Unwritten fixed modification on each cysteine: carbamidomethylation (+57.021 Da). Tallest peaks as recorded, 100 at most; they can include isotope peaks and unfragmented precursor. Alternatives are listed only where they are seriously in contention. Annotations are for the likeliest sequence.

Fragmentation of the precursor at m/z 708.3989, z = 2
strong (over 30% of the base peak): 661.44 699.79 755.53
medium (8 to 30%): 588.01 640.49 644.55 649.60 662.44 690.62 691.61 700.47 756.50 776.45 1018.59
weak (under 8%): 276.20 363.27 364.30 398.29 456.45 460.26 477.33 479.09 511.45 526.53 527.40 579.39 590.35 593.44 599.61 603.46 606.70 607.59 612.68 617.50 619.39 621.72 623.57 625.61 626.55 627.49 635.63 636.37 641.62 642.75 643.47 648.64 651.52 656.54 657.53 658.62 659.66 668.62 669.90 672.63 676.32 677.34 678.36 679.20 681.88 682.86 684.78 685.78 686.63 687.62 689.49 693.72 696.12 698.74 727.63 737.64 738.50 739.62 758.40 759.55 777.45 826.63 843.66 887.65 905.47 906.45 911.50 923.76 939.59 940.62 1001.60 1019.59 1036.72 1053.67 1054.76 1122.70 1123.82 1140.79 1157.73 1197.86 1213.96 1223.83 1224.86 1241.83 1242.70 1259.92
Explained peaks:
mz,ion
477.33,y4
590.35,y5 +L
661.44,y6 +A
776.45,y7 +D
905.47,y8 +E
1018.59,y9 +I
588.01,y10 2+ +R
644.55,y11 2+ +L
398.29,b3 +KLR
640.49,b5 +IE
755.53,b6 +D
826.63,b7 +A
939.59,b8 +L
1053.67,b9 +N
1140.79,b10 +S
1241.83,b11 +T
643.47,y6-H2O
738.50,b6-NH3
1036.72,b9-NH3
1223.83,b11-H2O
699.79,parent-H2O 2+
641.62,b5 isotope
662.44,y6 isotope
739.62,b6-NH3 isotope
756.50,b6 isotope
777.45,y7 isotope
906.45,y8 isotope
940.62,b8 isotope
1019.59,y9 isotope
1054.76,b9 isotope
1242.70,b11 isotope
Likeliest peptide: KLRIEDALNSTR
Posterior probability: 0.99
Elemental formula: C59H106N20O20; Theoretical neutral mass: 1414.7892 Da; Precursor mass error: -4.2 ppm; Intensity explained: 68%; Order taken from the database: none

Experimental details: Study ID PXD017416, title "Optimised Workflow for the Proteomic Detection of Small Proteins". Sample organism: Bacillus subtilis subsp. subtilis str. 168. Conditions of this sample: strain: 168 trp+; material: cells (intracellular proteins); extract: Arg-C digest; method: LTQ Orbitrap Elite, CID. How were the ions fragmented? By CID. Expect fragment mass errors of up to 0.5 m/z.